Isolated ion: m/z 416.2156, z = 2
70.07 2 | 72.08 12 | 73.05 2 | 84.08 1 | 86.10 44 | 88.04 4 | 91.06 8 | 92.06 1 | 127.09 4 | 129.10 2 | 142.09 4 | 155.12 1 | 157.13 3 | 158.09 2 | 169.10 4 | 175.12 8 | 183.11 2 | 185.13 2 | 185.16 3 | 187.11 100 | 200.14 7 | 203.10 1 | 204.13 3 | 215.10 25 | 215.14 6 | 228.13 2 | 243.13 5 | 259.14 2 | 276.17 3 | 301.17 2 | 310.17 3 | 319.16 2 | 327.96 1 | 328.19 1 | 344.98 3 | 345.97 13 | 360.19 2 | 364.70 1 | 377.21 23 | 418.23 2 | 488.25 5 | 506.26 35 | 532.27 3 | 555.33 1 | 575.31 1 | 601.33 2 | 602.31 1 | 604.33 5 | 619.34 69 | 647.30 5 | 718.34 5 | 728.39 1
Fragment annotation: nothing assigned
Rank 1: no confident match

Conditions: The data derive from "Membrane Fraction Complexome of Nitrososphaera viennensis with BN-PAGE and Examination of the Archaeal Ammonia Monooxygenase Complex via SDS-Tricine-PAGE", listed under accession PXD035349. Sample from Nitrososphaera viennensis EN76. Membrane fractions were isolated by ultracentrifugation, solubilised with DDM and separated by 3-12% BN-PAGE or 15% SDS-Tricine-PAGE. Gel bands were reduced, alkylated and digested with trypsin, chymotrypsin or GluC, then desalted on C18 StageTips. Analysis by nanoLC-MS/MS on a Q Exactive HF-X with HCD. Sample details: strain: EN76; material: membrane fraction; medium: freshwater medium with ammonium chloride and pyruvate; setting: continuous bioreactor culture; extract: n-dodecyl-beta-D-maltoside solubilised membrane proteins, gel bands. The digestion used trypsin. Multiply charged fragments may be listed at their singly charged m/z, since the data were charge-deconvoluted.